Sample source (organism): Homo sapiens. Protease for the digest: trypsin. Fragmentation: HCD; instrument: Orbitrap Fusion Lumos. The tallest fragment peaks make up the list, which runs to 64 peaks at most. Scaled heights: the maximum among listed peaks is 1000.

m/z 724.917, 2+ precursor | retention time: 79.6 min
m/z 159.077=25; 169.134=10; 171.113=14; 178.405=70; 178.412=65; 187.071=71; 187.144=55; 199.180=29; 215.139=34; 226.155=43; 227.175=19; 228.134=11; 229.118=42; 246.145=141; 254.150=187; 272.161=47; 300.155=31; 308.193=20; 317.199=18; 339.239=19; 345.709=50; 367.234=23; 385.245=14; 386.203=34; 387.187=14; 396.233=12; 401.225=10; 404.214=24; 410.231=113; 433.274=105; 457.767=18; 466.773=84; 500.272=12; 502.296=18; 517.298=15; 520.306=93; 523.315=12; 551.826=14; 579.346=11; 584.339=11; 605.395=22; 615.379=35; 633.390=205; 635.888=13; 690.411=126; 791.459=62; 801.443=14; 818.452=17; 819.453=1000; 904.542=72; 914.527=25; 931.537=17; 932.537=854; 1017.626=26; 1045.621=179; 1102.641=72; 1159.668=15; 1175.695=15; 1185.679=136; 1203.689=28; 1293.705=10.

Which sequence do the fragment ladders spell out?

At charge 2+, a precursor m/z of 724.917 gives a neutral mass of 1447.819 Da.

y ladder from the C-terminus, baseline water + proton = 19.018:
y2 246.145: +227.127 = possibly A + R, or L/I + N, or Q + V (order not shown)
y4 404.214: +158.069 = possibly A + S, or G + T (order not shown)
y5 517.298: +113.084 = L/I
Last y ion to whole peptide (MH+): 931.53 = a gap of unknown composition

b ions, from the N-terminus, starting at a proton (1.007):
b1 433.274: +432.267 = Q with the terminal +304.21
b2 520.306: +87.032 = S
b3 633.390: +113.084 = L/I
b4 690.411: +57.021 = G
b5 819.453: +129.042 = E
b6 932.537: +113.084 = L/I
b7 1045.621: +113.084 = L/I
b8 1102.641: +57.020 = G
b9 1203.689: +101.048 = T
MH+ minus water minus the last b ion: 227.13 = possibly A + R, or L/I + N, or Q + V (order not shown)

The steps fix (tmtpro)-QSLGELLGT<gap 227.127>, where a mass stands for residues that they leave open. Any L could be I.

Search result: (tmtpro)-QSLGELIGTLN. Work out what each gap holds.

- LN: calculated 227.127, observed 227.127
Its calculated mass is 1447.821 Da, and the precursor gives 1447.819.

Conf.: secure, 99%
Annotated peaks:
mz,ion
159.077,internal GT
171.113,internal LG
187.071,internal GE
187.144,internal TL-CO
199.180,internal LI-CO
215.139,internal TL
227.175,internal LI
228.134,y2-H2O
229.118,y2-NH3
246.145,y2
254.150,internal IGT-H2O
272.161,internal IGT
300.155,internal LGE
385.245,internal LIGT
386.203,y4-H2O
387.187,y4-NH3
404.214,y4
433.274,b1
500.272,y5-NH3
502.296,b2-H2O
517.298,y5
520.306,b2
605.395,a3
615.379,b3-H2O
633.390,b3
690.411,b4
791.459,a5
801.443,b5-H2O
819.453,b5
904.542,a6
914.527,b6-H2O
932.537,b6
1017.626,a7
1045.621,b7
1102.641,b8
1175.695,a9
1185.679,b9-H2O
1203.689,b9